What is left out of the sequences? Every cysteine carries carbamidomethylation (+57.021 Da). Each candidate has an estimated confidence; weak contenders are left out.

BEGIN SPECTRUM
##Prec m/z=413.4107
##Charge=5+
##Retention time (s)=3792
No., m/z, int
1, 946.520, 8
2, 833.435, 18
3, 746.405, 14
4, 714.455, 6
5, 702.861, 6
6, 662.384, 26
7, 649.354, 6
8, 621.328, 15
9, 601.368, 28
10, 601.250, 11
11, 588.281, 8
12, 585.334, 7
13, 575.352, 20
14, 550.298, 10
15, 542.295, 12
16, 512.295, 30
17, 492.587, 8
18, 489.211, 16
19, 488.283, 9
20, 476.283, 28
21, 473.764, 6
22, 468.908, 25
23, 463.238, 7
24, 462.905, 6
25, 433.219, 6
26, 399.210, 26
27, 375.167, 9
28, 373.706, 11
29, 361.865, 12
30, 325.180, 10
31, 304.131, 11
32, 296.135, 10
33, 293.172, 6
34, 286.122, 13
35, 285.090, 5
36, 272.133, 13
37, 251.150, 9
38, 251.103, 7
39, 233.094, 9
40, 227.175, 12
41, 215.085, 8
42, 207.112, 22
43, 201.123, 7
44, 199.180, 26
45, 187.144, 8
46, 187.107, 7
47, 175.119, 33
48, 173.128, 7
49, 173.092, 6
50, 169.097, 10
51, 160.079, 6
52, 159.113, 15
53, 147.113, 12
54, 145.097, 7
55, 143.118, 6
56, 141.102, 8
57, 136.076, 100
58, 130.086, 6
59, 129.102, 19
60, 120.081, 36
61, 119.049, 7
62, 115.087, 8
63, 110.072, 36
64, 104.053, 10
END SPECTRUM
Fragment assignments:
y1: 175.12
y3: 399.21
y4: 512.30
y5: 649.35
y5++: 325.18
y6: 746.41
y6++: 373.71
y7: 833.44
y8: 946.52
y8++: 473.76
y9++: 542.30
y9+++: 361.87
y11++: 621.33
y12++: 702.86
y12+++: 468.91
y13+++: 492.59
b2: 233.09
b3: 304.13
b4: 375.17
b5: 489.21
b6: 588.28
b2-H2O: 215.09
b3-H2O: 286.12
internal TA-CO: 145.10
internal TA: 173.09
internal LS-CO: 173.13
internal LS: 201.12
internal HL: 251.15
internal GTH: 296.14
immonium M: 104.05
immonium H: 110.07
immonium Y: 136.08
Top candidate: MTAANVAYGTHLSPHLSHR
How sure: almost certain, 99%
Elemental formula: C89H139N29O26S; Calculated mass: 2062.0167 Da; Precursor error: +0.2 ppm; Share of listed intensity explained: 56%; Backbone bonds with an ion: 15 of 18; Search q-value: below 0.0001; Protein match: Integrin beta-4 (Itgb4, A2A863); Residues: 1458-1476; Taxon: Mus musculus; Precursor neutral mass: 2062.017 Da; Order taken from the database: M1-T2, G9-T10, S17-H18

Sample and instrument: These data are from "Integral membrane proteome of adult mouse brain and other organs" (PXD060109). Sample: Mus musculus. Sample conditions: genotype: wild type; material: intestine; extract: integral membrane fraction (carbonate-extracted); time: adult. Protease used: trypsin.